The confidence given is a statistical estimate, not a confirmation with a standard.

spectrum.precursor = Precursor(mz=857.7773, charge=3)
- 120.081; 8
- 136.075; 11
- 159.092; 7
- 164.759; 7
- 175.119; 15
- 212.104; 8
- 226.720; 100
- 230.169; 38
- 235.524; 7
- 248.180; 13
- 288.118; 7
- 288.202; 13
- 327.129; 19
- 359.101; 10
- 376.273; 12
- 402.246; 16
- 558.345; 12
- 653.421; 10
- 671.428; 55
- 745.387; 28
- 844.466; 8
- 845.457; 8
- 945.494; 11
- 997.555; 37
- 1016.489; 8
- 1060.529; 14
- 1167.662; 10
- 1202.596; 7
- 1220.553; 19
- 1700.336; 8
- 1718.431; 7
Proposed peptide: [+229.1629]-LQSLPGGDIGALC[+57.0215]DTVVEDVQR, 99%
Modified residues: a TMT 6/10/11-plex tag on the N-terminus and carbamidomethylation on C13 | Chemical formula: C106[13C]4H184N29[15N]O38S | Precursor mass error: -4.4 ppm | Intensity explained: 58% | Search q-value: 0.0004
Fragment ions: 671.428: b4, 230.169: cleaved tag, 997.555: b8, 745.387: y6, 327.129: int. PGGD, 1220.553: y10, 402.246: y3, 175.119: y1, 1060.529: y9, 558.345: b3, 945.494: y8, 653.421: b4-H2O, 1167.662: b10, 845.457: y7 M+1, 844.466: y7, 212.104: int. PGG

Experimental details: Sampled organism(s): Arabidopsis thaliana. Sample details: material: whole seedlings. Digest: trypsin. Instrument: Q Exactive, HCD.